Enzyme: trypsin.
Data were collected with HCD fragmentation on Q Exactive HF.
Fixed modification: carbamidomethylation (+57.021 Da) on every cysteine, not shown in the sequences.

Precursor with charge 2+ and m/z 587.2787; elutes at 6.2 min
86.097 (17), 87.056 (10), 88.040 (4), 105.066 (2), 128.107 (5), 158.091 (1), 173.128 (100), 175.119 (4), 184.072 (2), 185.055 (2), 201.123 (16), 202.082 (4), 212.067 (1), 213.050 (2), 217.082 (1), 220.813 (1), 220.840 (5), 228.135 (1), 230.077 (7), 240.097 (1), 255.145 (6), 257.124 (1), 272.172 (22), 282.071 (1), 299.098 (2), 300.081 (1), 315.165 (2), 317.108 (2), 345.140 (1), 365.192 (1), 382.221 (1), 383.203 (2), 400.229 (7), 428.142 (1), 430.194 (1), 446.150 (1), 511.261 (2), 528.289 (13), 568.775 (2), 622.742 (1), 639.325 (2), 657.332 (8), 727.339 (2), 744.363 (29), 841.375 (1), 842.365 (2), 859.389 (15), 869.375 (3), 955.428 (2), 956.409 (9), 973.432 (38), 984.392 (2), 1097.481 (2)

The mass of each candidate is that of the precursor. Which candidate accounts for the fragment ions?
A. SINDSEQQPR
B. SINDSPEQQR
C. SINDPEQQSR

Answer A: SINDSEQQPR. Matched b and y ions per candidate: 11 for A, 8 for B and 7 for C.

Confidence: 0.99
Fragment matches:
ion	m/z
imm. L/I	86.097
imm. N	87.056
imm. D	88.040
y1-NH3	158.091
a2	173.128
y1	175.119
b2	201.123
int(ND-CO)	202.082
int(SE)	217.082
int(IN)	228.135
int(ND)	230.077
y2-NH3	255.145
int(QQ)	257.124
y2	272.172
int(NDS-H2O)	299.098
b3	315.165
int(NDS)	317.108
int(SEQ)	345.140
y3-H2O	382.221
y3-NH3	383.203
y3	400.229
b4	430.194
int(NDSE)	446.150
y4-NH3	511.261
y4	528.289
y5-H2O	639.325
y5	657.332
y6-NH3	727.339
y6	744.363
y7-H2O	841.375
y7-NH3	842.365
y7	859.389
y8-H2O	955.428
y8-NH3	956.409
y8	973.432